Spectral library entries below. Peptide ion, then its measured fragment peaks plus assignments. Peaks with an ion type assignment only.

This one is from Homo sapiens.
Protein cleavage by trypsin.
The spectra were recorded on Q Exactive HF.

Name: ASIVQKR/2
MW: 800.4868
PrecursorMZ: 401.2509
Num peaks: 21
101.072 2 Q immonium
131.082 14 a2
159.076 10 b2
173.128 27 internal SI-28
175.119 63 y1
201.123 7 internal SI
228.135 3 internal VQ
254.149 19 b3-18
265.674 8 y4^2
272.163 2 b3
286.187 3 y2-17
303.213 12 y2
322.216 19 y5^2
365.732 23 y6^2
392.244 4 p-18^2
414.247 3 y3-17
431.272 42 y3
513.316 2 y4-17
530.341 100 y4
643.426 33 y5
730.453 12 y6
Probability: 99%

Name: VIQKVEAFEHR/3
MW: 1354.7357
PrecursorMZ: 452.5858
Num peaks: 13
101.071 13 Q immonium
110.071 14 H immonium
120.081 39 F immonium
175.119 96 y1
185.165 71 a2
312.177 100 y2
441.217 47 y3
563.293 20 y9-18^2
588.284 16 y4
659.319 36 y5
788.358 40 y6
887.428 51 y7
1015.535 14 y8
Probability: 99%

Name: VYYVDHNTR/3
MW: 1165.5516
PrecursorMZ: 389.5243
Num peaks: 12
110.071 33 H immonium
112.087 3 R-17 immonium
136.076 100 Y immonium
175.118 48 y1
235.144 37 a2
264.139 12 y4^2
321.652 7 y5^2
452.715 5 y7^2
527.266 34 y4
642.295 21 y5
724.330 4 y6-17
741.364 15 y6
Probability: 99%

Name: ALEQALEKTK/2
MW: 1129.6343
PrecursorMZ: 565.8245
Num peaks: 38
101.071 4 Q immonium
102.055 10 E immonium
129.102 41 y1-18
130.086 8 y1-17
147.113 14 y1
157.134 100 a2
185.128 53 b2
200.103 2 internal QA
215.138 4 internal LE-28
230.150 4 y2-18
240.097 16 internal EQ-18
240.134 12 internal EK-18
243.134 10 internal LE
248.160 12 y2
258.109 4 internal EQ
258.144 4 internal EK
311.133 13 internal EQA-18
314.170 9 b3
329.145 3 internal EQA
358.241 2 y3-18
376.255 20 y3
400.237 8 y7-18^2
400.729 8 y7-17^2
424.217 4 b4-18
442.228 4 b4
464.761 28 y8-18^2
473.764 8 y8^2
487.289 3 y4-18
505.297 17 y4
513.267 4 b5
530.304 10 y9^2
618.383 20 y5
689.419 41 y6
799.473 3 y7-18
800.447 17 y7-17
817.476 21 y7
928.504 10 y8-18
946.525 37 y8
Probability: 99%